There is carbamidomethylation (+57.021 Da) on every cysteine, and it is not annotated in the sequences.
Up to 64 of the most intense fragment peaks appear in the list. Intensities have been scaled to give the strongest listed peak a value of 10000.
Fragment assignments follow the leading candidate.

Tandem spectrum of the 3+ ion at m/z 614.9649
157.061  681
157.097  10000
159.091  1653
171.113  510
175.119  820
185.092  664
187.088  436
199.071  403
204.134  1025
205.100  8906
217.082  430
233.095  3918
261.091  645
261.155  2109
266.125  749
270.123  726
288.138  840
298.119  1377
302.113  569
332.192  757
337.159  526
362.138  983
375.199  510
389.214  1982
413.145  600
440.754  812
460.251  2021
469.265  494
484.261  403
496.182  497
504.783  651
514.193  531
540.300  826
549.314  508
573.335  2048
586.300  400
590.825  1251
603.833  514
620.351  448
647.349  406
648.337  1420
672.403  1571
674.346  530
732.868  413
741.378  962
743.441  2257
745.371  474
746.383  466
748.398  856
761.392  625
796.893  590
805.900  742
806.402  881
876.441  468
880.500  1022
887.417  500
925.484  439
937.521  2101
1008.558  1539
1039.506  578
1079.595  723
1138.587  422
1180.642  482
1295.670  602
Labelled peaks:
| m/z | ion |
|---|---|
| 204.134 | y2 |
| 261.155 | y3 |
| 332.192 | y4 |
| 389.214 | y5 |
| 460.251 | y6 |
| 573.335 | y7 |
| 672.403 | y8 |
| 743.441 | y9 |
| 880.500 | y10 |
| 440.754 | y10++ |
| 937.521 | y11 |
| 469.265 | y11++ |
| 1008.558 | y12 |
| 504.783 | y12++ |
| 1079.595 | y13 |
| 540.300 | y13++ |
| 1180.642 | y14 |
| 590.825 | y14++ |
| 1295.670 | y15 |
| 648.337 | y15++ |
| 741.378 | y16++ |
| 805.900 | y17++ |
| 233.095 | b2 |
| 362.138 | b3 |
| 732.868 | y16-NH3++ |
| 796.893 | y17-H2O++ |
| 205.100 | a2 |
| 171.113 | internal-AV |
| 199.071 | internal-DT-H2O |
| 217.082 | internal-DT |
| 261.091 | internal-ME |
| 266.125 | internal-AGH |
| 302.113 | internal-WD |
| 337.159 | internal-AAGH |
| 159.091 | Imm-W |
| 806.402 | y17++ isotope |
Sequences that fit:
1. TMEWDTAAGHAVLAGAGGK (confidence 99%)
Modifications: none | Chemical formula: C79H123N23O26S | Theoretical neutral mass: 1841.8730 Da | Mass error: -0.1 ppm | Explained intensity: 65% | Bonds covered: 16 of 18 | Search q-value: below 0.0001 | From protein: 3'(2'),5'-bisphosphate nucleotidase CysQ (cysQ, Q5LWI1) | Position in protein: 213-231 | Species: Ruegeria pomeroyi | Precursor neutral mass: 1841.873 Da

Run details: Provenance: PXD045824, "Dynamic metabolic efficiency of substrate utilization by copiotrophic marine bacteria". Species listed for the study: Alteromonas macleodii and Ruegeria pomeroyi DSS-3. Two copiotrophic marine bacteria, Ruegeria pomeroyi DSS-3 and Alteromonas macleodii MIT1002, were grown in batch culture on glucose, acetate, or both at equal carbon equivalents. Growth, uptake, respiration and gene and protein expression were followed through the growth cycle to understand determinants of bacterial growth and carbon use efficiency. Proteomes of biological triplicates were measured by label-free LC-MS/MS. Conditions of this sample: strain: DSS-3; material: cells; medium: glucose + acetate. The peptides come from proteins digested with trypsin. Mass spectrometer: Orbitrap Fusion.